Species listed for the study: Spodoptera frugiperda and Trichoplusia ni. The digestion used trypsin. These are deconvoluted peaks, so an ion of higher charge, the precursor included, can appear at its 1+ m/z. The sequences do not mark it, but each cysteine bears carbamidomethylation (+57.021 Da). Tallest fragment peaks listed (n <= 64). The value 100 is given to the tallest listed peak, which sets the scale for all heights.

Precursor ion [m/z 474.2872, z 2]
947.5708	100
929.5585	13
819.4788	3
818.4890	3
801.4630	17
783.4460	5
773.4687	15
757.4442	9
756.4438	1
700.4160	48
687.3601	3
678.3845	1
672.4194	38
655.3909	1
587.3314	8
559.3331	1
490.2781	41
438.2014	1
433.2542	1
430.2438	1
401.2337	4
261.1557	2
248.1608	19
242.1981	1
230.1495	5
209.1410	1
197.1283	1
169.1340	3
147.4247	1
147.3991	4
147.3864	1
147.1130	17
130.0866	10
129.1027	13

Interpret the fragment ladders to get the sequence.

The precursor ion (m/z 474.2872, charge 2+) has a neutral mass of 946.560 Da.

y fragments, read from the C-terminus, starting with one water and one proton (19.018):
y1 147.1130: +128.0952 = K
y2 248.1608: +101.0478 = T
y? 678.3845: +430.2237 = an unread stretch
Gap between the last y ion and the whole peptide (MH+): 269.18 = possibly L/I + R (order not shown)

Reading the b ions from the N-terminus, with a proton (1.007) as the start:
b? 433.2542: +432.2469 = an unread stretch
b? 490.2781: +57.0239 = G
b? 587.3314: +97.0533 = P
b? 700.4160: +113.0846 = L/I
b? 801.4630: +101.0470 = T
Taking water and the last b ion from MH+ leaves 128.09 = K

Across the two ladders, b 433.2542 to the complement of y 678.3845: 163.06 = Y

Together the steps give (269.18 Da)YGPLTK, with each open stretch written as its mass. Read L as L or I.

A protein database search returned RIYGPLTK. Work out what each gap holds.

RI accounts for the 269.18 gap (calc. 269.185).
Whole peptide: calculated 946.560 Da, measured 946.560.

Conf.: very high, 99%
Marked peaks:
| m/z | ion |
|---|---|
| 147.11 | y1 |
| 248.16 | y2 |
| 678.38 | y6 |
| 433.25 | b3 |
| 490.28 | b4 |
| 587.33 | b5 |
| 700.42 | b6 |
| 801.46 | b7 |
| 401.23 | b7²⁺ |
| 129.10 | y1-H2O |
| 130.09 | y1-NH3 |
| 230.15 | y2-H2O |
| 783.45 | b7-H2O |
| 242.20 | a2 |
| 559.33 | a5 |
| 672.42 | a6 |
| 773.47 | a7 |
| 947.57 | parent |